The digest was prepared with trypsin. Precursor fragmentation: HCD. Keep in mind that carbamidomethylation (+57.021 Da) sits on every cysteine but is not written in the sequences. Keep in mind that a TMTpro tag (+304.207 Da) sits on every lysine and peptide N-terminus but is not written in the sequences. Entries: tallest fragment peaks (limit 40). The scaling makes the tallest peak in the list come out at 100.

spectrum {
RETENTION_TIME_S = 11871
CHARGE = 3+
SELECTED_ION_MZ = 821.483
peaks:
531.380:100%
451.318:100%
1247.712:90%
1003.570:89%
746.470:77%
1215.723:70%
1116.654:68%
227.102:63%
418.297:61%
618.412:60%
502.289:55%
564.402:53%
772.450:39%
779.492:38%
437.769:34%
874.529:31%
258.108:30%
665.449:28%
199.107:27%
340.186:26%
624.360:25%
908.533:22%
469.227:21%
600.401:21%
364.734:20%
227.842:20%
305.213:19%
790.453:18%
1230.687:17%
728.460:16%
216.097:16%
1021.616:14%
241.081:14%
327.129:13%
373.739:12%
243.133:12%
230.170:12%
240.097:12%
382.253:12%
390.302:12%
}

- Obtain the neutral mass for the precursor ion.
  M = (m/z − 1.00728) × 3 = 2461.427 Da.

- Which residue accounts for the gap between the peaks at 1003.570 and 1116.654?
  Gap of 113.084 observed, consistent with residue mass 113.084 for leucine or isoleucine (L/I).

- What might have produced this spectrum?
  LLSQQELVPELENTIK (99%)

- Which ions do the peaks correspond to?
  y1+ = 451.32 | y2+ = 564.40 | y3+ = 665.45 | y4+ = 779.49 | y5+ = 908.53 | y6+ = 1021.62 | y8+ = 1247.71 | y8++ = 624.36 | b1+ = 418.30 | b2+ = 531.38 | b3+ = 618.41 | b4+ = 746.47 | b5+ = 874.53 | b6+ = 1003.57 | b7+ = 1116.65 | b8+ = 1215.72 | y8-NH3+ = 1230.69 | b3-H2O+ = 600.40 | b4-H2O+ = 728.46 | a1+ = 390.30 | internal PE-CO = 199.11 | internal SQ = 216.10 | internal PE = 227.10 | internal QE-H2O = 240.10 | internal EL = 243.13 | internal QE = 258.11 | internal PEL = 340.19 | internal PELE = 469.23 | cleaved tag = 305.21

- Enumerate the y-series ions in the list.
  y1, y2, y3, y4, y5, y6 and y8.

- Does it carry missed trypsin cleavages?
  It has none.

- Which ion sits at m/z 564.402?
  Assignment for m/z 564.402: y2+, i.e. the last 2 residues (IK), charge 1+.

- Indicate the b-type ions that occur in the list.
  b1, b2, b3, b4, b5, b6, b7 and b8.